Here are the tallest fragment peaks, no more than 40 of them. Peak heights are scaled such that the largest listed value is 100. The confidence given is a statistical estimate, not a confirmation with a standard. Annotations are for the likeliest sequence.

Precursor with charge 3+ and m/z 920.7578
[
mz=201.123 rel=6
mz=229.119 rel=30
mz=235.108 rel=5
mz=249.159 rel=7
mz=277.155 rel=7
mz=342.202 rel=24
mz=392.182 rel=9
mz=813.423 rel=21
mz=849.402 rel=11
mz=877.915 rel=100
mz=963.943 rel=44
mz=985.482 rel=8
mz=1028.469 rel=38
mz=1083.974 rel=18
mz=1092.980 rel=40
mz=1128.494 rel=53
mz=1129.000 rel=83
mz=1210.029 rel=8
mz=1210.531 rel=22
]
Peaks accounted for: 813.423 y_7 | 985.482 y_9 +GD | 849.402 y_15 2+ | 877.915 y_16 2+ +G | 963.943 y_18 2+ +GD | 1028.469 y_19 2+ +E | 1092.980 y_20 2+ +E | 1128.494 y_21 2+ +A | 1210.029 y_22 2+ +Y | 229.119 b_2 +LD | 342.202 b_3 +L | 1083.974 y_20-H2O 2+ | 201.123 a_2 | 235.108 internal-YA | 249.159 internal-LY-CO | 277.155 internal-LY | 392.182 internal-DLY | 1129.000 y_21 2+ M+1 | 1210.531 y_22 2+ M+1
Likeliest peptide: LDLYAEEGDGPWSGERGDTGFVFSR
ID confidence: strong, 90%
Modified residues: none; Elemental formula: C122H174N32O42; Precursor mass error: +1.9 ppm; Intensity explained: 100%; Protein: DNA gyrase subunit B (gyrB, B8GXQ0); Species: Caulobacter vibrioides; Residues the ladder does not order: L1-D2, G8-D9, P11-R16, G17-D18, T19-R25

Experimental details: The sample was taken from Caulobacter vibrioides. Conditions of this sample: strain: NA1000 derivative; material: cells; extract: anti-FLAG co-immunoprecipitation after formaldehyde crosslinking. The sample was digested using trypsin. Peptides were fragmented with HCD and the spectra were recorded on Q Exactive Plus.